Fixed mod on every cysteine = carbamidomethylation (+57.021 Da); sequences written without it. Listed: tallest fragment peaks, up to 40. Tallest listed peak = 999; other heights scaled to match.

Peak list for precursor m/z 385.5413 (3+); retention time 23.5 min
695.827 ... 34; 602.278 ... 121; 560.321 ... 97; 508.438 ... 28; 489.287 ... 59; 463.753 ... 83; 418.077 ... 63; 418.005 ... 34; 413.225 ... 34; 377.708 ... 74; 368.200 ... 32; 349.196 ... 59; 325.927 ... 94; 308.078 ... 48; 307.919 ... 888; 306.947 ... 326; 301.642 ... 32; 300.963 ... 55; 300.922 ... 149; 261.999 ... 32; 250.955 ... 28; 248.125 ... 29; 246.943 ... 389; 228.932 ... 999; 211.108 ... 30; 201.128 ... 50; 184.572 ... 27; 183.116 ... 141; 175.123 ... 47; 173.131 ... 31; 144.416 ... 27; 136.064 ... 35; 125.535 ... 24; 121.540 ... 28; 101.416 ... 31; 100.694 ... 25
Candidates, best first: {"EVTAGHAASVGR": "fairly confident, 90%"}
Mods: none; Molecular formula: C47H79N17O17; Calculated monoisotopic mass: 1153.5840 Da; Matched intensity: 12%; Bonds covered: 7 of 11; Protein match: Fe-S cluster assembly protein SufD (sufD, A0A1D2LDN5); Neutral mass: 1153.602 Da; Peptide ends: one end was not made by the enzyme
Interpreted peaks:
175.123 → y1
201.128 → a2
211.108 → b2-H2O
349.196 → y7²⁺
377.708 → y8²⁺
413.225 → y9²⁺
463.753 → y10²⁺
489.287 → y5
560.321 → y6

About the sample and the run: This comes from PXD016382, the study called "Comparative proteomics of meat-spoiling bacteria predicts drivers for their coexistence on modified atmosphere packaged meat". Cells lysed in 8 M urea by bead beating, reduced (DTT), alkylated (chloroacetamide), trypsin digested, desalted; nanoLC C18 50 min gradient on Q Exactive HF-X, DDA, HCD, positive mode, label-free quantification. The proteins underwent trypsin digestion. Spectra were recorded on Q Exactive HF-X using HCD fragmentation.